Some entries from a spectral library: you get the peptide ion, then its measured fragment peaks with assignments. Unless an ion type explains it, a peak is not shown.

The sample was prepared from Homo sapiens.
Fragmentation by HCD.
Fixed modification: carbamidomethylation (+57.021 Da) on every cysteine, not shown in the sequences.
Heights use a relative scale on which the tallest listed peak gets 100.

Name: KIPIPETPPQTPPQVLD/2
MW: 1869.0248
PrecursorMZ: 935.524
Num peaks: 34
183.1494 8 int IP-CO
185.1651 5 int VL-CO
211.1445 12 int IP
213.1599 6 int VL
226.1187 8 int PQ
227.1029 6 int PE
242.1864 9 b_2
247.1294 6 y_2
323.1722 27 int PPQ
325.1872 7 int PQV
328.1502 13 int PET
422.2408 27 int PPQV
424.2202 12 int TPPQ
424.3281 11 a_4
435.2968 11 b_4-NH3
452.3245 24 b_4
535.3210 14 int PPQVL
538.2865 11 int PIPET
571.3091 10 y_5
650.3654 6 b_12(2+)
668.3625 100 y_6
678.4202 5 b_6
762.9266 5 b_14(2+)
763.4286 7 b_14(2+) iso1
769.4066 8 y_7
779.4695 16 b_7
812.4561 6 b_15(2+)
812.9521 11 b_15(2+) iso1
1091.5773 28 y_10
1101.6301 10 b_10
1184.6748 12 b_11-H2O
1202.6818 43 b_11
1418.7191 7 y_13
1419.7183 11 y_13 iso1
ID confidence: 0.99

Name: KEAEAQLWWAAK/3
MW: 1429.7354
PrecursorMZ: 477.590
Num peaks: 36
129.1033 34 y_1-H2O
130.0871 16 y_1-NH3
147.1137 30 y_1
159.0928 100 imm W
183.0788 3 int EA-H2O
200.1040 11 int AQ
200.1412 10 y_2-H2O
201.0883 10 int EA
218.1517 38 y_2
240.1355 8 b_2-H2O
258.1246 15 int WA
258.1475 7 b_2
272.1765 4 int LW-CO
289.1886 52 y_3
300.1726 11 int LW
329.1851 10 b_3
330.1309 5 int EAE
345.1731 10 int WW-CO
373.1687 20 int WW
440.2203 10 b_4-H2O
444.2062 13 int WWA
458.2287 40 b_4
475.2700 82 y_4
486.2530 5 int LWW
511.2568 11 b_5-H2O
529.2654 45 b_5
557.2932 4 int LWWA
639.3139 4 b_6-H2O
640.3017 21 b_6-NH3
657.3253 40 b_6
661.3513 81 y_5
742.4163 4 a_7
753.3806 12 b_7-NH3
770.4028 20 b_7
774.4338 40 y_6
885.4706 8 y_7-NH3
ID confidence: 0.99

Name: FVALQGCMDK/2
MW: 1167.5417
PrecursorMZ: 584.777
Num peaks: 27
84.0450 5 imm Q-NH3
84.0813 14 imm K-NH3
86.0970 24 imm L/I
101.0714 10 imm Q
120.0810 96 imm F
129.1023 18 y_1-H2O
130.0863 11 y_1-NH3
147.1128 19 y_1
157.1336 10 int AL-CO
171.1125 3 int VA
185.1284 5 int AL
218.0592 4 int GC
219.1491 100 a_2
242.1499 3 int LQ
247.1439 41 b_2
262.1393 7 y_2
313.1859 4 int ALQ
318.1810 23 b_3
393.1795 7 y_3
553.2097 5 y_4
610.2314 28 y_5
720.2806 5 y_6-H2O
721.2643 16 y_6-NH3
738.2892 17 y_6
851.3746 17 y_7
922.4111 63 y_8
1021.4777 6 y_9
ID confidence: 0.99